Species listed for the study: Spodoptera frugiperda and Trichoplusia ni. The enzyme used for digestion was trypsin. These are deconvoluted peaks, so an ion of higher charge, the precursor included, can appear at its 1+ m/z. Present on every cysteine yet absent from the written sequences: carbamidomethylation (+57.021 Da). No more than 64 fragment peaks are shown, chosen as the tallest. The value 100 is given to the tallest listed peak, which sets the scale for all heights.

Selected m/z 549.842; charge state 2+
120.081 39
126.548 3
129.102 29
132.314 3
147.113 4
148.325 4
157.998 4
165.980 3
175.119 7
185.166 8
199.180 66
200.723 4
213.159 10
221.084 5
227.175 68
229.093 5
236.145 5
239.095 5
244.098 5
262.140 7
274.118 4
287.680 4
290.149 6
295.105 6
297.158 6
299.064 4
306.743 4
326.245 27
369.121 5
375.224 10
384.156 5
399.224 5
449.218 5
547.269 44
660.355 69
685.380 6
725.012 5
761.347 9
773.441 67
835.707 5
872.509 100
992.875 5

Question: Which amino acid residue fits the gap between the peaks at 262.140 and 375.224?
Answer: A residue mass of 113.084, that of leucine or isoleucine (L/I), matches the observed gap of 113.084.

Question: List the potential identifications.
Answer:
#1 LLVLLGDLDK 99%

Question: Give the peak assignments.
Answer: 129.102 y1-18 | 147.113 y1 | 185.166 internal LV-28 | 199.180 a2 | 213.159 internal LV | 227.175 b2 | 262.140 y2 | 326.245 b3 | 375.224 y3 | 399.224 internal LLGD | 547.269 y5 | 660.355 y6 | 773.441 y7 | 872.509 y8

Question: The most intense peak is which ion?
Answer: m/z 872.509 is assigned as y8, that is, the last 8 residues (VLLGDLDK), charge 1+.

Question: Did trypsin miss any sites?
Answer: Missed sites: 0.

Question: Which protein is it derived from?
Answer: Uncharacterized protein LOC113492344 (LOC113492344, A0A7E5VBE9, Trichoplusia ni), residues 665 to 674 (shared; other genes: 1).